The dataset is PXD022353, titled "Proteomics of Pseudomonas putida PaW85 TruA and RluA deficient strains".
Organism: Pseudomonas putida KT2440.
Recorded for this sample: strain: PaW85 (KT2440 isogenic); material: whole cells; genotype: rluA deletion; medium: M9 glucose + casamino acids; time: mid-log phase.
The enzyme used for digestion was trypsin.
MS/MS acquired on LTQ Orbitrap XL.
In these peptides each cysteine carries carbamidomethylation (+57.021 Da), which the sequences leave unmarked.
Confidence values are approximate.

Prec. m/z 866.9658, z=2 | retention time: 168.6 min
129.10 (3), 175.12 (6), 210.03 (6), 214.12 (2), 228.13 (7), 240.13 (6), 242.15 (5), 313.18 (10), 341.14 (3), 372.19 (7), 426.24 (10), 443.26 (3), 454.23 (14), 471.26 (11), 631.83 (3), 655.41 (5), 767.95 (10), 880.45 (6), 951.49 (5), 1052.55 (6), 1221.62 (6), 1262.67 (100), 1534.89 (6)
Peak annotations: [(175.12, "y1"), (880.45, "y8"), (951.49, "y9"), (1262.67, "y12"), (372.19, "b4"), (471.26, "b5"), (240.13, "b3-H2O"), (454.23, "b5-NH3"), (443.26, "a5"), (214.12, "int NV"), (228.13, "int LN")]
Possible sequences:
* GSLNVPLTAGYSVAIDR - 0.90
PTMs: none
Calculated mass: 1731.9155 Da
Precursor error: +0.9 ppm
Explained intensity: 70%
Precursor neutral mass: 1731.917 Da
Stretches of unproven order: G1-N4, P6-T8, G10-D16